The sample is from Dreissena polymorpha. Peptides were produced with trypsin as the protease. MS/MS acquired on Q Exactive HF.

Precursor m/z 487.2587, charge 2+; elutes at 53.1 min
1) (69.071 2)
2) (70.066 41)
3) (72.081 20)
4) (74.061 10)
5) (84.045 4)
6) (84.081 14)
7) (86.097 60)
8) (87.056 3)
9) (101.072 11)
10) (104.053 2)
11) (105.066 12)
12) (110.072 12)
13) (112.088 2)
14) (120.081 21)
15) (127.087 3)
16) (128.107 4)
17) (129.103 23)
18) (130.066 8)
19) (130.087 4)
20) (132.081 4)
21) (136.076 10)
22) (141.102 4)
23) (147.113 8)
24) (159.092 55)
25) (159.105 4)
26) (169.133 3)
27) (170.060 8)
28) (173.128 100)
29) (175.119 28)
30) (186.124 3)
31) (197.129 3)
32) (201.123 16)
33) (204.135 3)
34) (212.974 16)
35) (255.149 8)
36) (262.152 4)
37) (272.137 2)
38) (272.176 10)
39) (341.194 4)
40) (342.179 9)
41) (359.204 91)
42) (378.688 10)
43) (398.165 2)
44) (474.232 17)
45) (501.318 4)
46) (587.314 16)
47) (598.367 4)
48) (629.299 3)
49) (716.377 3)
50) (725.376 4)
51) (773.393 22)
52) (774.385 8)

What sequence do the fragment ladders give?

Taking the precursor at m/z 487.2587 with its charge of 2+, we get a neutral mass of 972.503 Da.

In the y series, reading runs from the C-terminus and begins at water plus a proton (19.018):
y1 175.119: +156.101 = R
y2 262.152: +87.033 = S
y3 359.204: +97.052 = P
y4 474.232: +115.028 = D
y5 587.314: +113.082 = L/I
y6 773.393: +186.079 = W
From the final y ion to the full peptide (MH+): 200.12 = maybe L/I + S, or T + V; order not shown

Combined: (200.12 Da)WLDPSR. These steps give only the mass of each gap. L = Leu or Ile.

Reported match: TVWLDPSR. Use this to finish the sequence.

The gap of 200.12 is TV, calculated 200.116.
Total: 972.503 Da calculated, 972.503 Da from the precursor.

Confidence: 99%
Peak labels: 70.066: immonium P, 72.081: immonium V, 74.061: a1, 86.097: immonium L/I, 112.088: immonium R-NH3, 159.092: immonium W, 173.128: a2, 175.119: y1, 201.123: b2, 262.152: y2, 341.194: y3-H2O, 342.179: y3-NH3, 359.204: y3, 378.688: y6-NH3^2, 474.232: y4, 587.314: y5, 773.393: y6